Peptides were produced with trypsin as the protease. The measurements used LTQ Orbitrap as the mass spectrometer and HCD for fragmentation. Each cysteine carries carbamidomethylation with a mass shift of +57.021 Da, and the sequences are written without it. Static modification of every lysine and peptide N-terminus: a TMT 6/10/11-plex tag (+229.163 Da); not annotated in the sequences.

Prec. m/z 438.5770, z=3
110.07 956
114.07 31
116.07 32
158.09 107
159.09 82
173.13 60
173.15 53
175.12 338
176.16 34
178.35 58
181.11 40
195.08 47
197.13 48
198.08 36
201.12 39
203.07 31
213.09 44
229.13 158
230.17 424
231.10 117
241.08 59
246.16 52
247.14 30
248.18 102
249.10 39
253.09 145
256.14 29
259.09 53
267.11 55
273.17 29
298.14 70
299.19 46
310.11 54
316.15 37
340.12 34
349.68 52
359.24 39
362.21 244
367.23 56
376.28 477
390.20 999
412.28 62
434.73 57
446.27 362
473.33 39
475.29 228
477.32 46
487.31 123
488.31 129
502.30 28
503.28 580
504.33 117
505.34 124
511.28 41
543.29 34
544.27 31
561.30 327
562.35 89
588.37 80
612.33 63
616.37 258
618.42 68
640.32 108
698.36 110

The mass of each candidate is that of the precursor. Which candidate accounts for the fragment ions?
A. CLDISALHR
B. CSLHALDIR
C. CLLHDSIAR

Best fit: C

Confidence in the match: 99%
Fragment ions: b1 (390.20) | H immonium (110.07) | b2 (503.28) | intact tag (230.17) | y4 (446.27) | y1 (175.12) | y5 (561.30) | b3 (616.37) | a1 (362.21) | a2 (475.29) | y2-NH3 (229.13) | int HD (253.09) | y6 (698.36) | y1-NH3 (158.09) | a3 (588.37) | int DSI-H2O (298.14) | int SI-CO (173.13) | b5(2+) (434.73) | y6(2+) (349.68) | y2 (246.16) | y3 (359.24) | int SI (201.12) | int DSI (316.15) | int HDS (340.12) | y5-H2O (543.29) | y5-NH3 (544.27) | int DS (203.07)